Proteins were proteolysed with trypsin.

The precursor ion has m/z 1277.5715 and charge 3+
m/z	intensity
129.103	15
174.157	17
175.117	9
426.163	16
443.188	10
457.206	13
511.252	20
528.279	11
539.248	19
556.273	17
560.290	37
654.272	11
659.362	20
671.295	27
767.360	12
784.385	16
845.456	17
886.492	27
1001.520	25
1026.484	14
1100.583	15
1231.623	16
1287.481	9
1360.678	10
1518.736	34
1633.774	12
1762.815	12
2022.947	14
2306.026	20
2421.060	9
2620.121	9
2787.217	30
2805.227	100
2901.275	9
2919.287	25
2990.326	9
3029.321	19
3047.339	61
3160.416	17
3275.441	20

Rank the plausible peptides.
{"VGGDNIDIGANPSAEDGDEELEDGTEMVN(deam)NIVHTFR": "98%"}

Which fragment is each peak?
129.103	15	a2
174.157	17	?
175.117	9	y1
426.163	16	b5-NH3
443.188	10	b5
457.206	13	?
511.252	20	?
528.279	11	a6
539.248	19	b6-NH3
556.273	17	b6
560.290	37	y4
654.272	11	b7-NH3
659.362	20	y5
671.295	27	b7
767.360	12	b8-NH3
784.385	16	b8
845.456	17	?
886.492	27	y7
1001.520	25	y8
1026.484	14	b11
1100.583	15	y9
1231.623	16	y10
1287.481	9	?
1360.678	10	y11
1518.736	34	y13
1633.774	12	y14
1762.815	12	y15
2022.947	14	?
2306.026	20	y20
2421.060	9	y21
2620.121	9	?
2787.217	30	y25-H2O
2805.227	100	y25
2901.275	9	y26-H2O
2919.287	25	y26
2990.326	9	y27
3029.321	19	y28-H2O
3047.339	61	y28
3160.416	17	y29
3275.441	20	y30

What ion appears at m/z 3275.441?
The identity of the m/z 3275.441 peak is y30: the last 30 residues (DIGANPSAEDGDEELEDGTEMVNNIVHTFR), charge 1+.

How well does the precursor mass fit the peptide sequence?
Error in ppm: +1.7 (calculated m/z 1277.5693).

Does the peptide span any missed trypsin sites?
No.